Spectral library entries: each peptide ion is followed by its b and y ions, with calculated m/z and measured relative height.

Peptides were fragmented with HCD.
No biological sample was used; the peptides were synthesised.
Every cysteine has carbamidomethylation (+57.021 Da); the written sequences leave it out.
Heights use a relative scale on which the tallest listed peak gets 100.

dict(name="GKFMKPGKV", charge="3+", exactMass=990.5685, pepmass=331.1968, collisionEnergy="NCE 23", productMz=[118.086,186.124,200.631,246.181,264.679,296.667,303.203,330.199,333.192,345.194,400.255,403.733,437.752,464.233,467.781,528.350,592.328,659.391,689.380], height=[7.0,48.0,56.0,12.0,4.0,3.0,19.0,6.0,21.0,6.0,100.0,55.0,6.0,25.0,2.0,19.0,6.0,13.0,8.0], ion=["y1","b2","y4^2+","y2","y5^2+","b5^2+","y3","y6^2+","b3","b6^2+","y4","y7^2+","b8^2+","b4","y8^2+","y5","b5","y6","b6"])

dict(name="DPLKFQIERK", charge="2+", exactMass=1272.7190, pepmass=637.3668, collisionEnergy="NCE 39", productMz=[147.113,213.087,303.214,326.171,410.737,432.257,474.785,531.327,545.341,579.853,673.399,820.468,948.562,1061.647], height=[39.0,32.0,13.0,12.0,6.0,7.0,18.0,6.0,11.0,20.0,26.0,100.0,42.0,12.0], ion=["y1","b2","y2","b3","y6^2+","y3","y7^2+","y8^2+","y4","y9^2+","y5","y6","y7","y8"])

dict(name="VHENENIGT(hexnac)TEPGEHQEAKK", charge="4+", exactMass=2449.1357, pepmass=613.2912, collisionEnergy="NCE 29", productMz=[147.113,237.135,275.208,346.245,362.156,366.177,370.706,418.698,447.209,475.287,480.220,512.265,576.786,603.346,609.263,627.310,723.306,738.677,740.405,836.390,869.448,893.411,926.469,988.435,1023.522,1152.564,1253.612], height=[12.0,58.0,5.0,7.0,7.0,14.0,6.0,5.0,6.0,3.0,7.0,100.0,6.0,6.0,9.0,12.0,35.0,10.0,8.0,18.0,1.0,7.0,5.0,4.0,65.0,7.0,4.0], ion=["y1","b2","y2","y3","b6^2+","b3","y6^2+","b7^2+","b8^2+","y4","b4","y9^2+","y10^2+","y5","b5","y11^2+","b6","y18^3+","y6","b7","y7","b8","y8","b16^2+","y9","y10","y11"])

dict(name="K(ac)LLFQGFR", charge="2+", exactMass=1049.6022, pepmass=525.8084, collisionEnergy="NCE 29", productMz=[175.119,284.197,322.187,379.209,397.281,507.267,544.349,654.336,767.420,880.504], height=[4.0,35.0,1.0,12.0,19.0,15.0,1.0,45.0,100.0,18.0], ion=["y1","b2","y2","y3","b3","y4","b4","y5","y6","y7"])